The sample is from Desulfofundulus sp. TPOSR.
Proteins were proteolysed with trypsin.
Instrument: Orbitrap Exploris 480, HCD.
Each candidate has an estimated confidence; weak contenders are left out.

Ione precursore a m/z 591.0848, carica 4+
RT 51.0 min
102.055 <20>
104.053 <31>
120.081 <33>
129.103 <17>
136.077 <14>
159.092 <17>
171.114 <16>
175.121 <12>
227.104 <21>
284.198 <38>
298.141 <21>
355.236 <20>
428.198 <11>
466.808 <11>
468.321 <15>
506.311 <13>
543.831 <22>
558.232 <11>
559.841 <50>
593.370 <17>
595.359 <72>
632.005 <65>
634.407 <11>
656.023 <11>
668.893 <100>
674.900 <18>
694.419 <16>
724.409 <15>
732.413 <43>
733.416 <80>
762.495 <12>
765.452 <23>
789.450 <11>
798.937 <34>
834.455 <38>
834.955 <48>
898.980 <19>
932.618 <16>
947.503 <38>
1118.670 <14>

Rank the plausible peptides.
LGLLAPEAMEFAGEGLKKFLAR [0.99]

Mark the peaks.
E immonium at 102.055, M immonium at 104.053, F immonium at 120.081, b2 at 171.114, y1 at 175.121, internal-PE at 227.104, b3 at 284.198, internal-APE at 298.141, internal-GLLA at 355.236, y8^2 at 466.808, b5 at 468.321, y4 at 506.311, y10^2 at 559.841, y11^2 at 595.359, y17^3 at 632.005, y5 at 634.407, y12^2 at 668.893, b7 at 694.419, y13-H2O^2 at 724.409, y13^2 at 733.416, y6 at 762.495, b8 at 765.452, y14^2 at 798.937, y15^2 at 834.455, y15^2 iso1 at 834.955, y16^2 at 898.980, y8 at 932.618, y17^2 at 947.503, y10 at 1118.670

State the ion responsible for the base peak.
Peak at m/z 668.893, assigned y12^2: the last 12 residues (FAGEGLKKFLAR), charge 2+.

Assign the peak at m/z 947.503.
Assignment for m/z 947.503: y17^2, i.e. the last 17 residues (PEAMEFAGEGLKKFLAR), charge 2+.